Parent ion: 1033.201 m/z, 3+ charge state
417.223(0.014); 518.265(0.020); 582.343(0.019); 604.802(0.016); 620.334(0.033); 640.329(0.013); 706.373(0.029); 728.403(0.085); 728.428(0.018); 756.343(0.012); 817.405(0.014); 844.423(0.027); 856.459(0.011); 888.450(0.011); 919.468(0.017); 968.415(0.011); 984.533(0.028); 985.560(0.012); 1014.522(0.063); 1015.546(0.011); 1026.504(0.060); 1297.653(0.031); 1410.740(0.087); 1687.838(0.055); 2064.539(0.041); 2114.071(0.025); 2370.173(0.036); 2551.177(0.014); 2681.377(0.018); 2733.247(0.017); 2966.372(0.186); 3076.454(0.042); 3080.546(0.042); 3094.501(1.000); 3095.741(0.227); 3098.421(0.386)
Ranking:
  RQPSISDQQVSALPYSDQIQQPLTNQR: 90%
Modifications: none
Monoisotopic mass: 3096.5588 Da
Explained intensity: 18%
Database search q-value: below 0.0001
Source protein: Dual specificity tyrosine-phosphorylation-regulated kinase 1A (Dyrk1a, A1L341)
Protein positions: 44-70
Protein's organism: Mus musculus
Order not shown by the fragments: R1-I5, S6-A12, P14-I19, P22-L23, N25-R27
Annotated peaks: y3 417.223, y4 518.265, y6 728.403, y7 856.459, y8 984.533, y14 1687.838, y14 2+ 844.423, b5 582.343, b12 1297.653, b13 1410.740, b19 2114.071, b21 2370.173, b24 2681.377, b11-H2O 2+ 604.802, b12-H2O 2+ 640.329

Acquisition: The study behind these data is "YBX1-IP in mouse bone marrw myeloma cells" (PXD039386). The sample was prepared from Mus musculus. Cell lysis, YBX1 immunoprecipitation, SDS-PAGE, in-gel reduction (DTT), alkylation (iodoacetamide) and trypsin digestion, peptide extraction with acetonitrile/formic acid; LC-MS/MS on Q Exactive HF. Conditions of this sample: material: bone marrow myeloma cells; treatment: immunoprecipitation with anti-YBX1 antibody; extract: YBX1 immunoprecipitate, in-gel trypsin digest. Digestion was done with trypsin. MS2 spectra: CID, acquired on Q Exactive HF.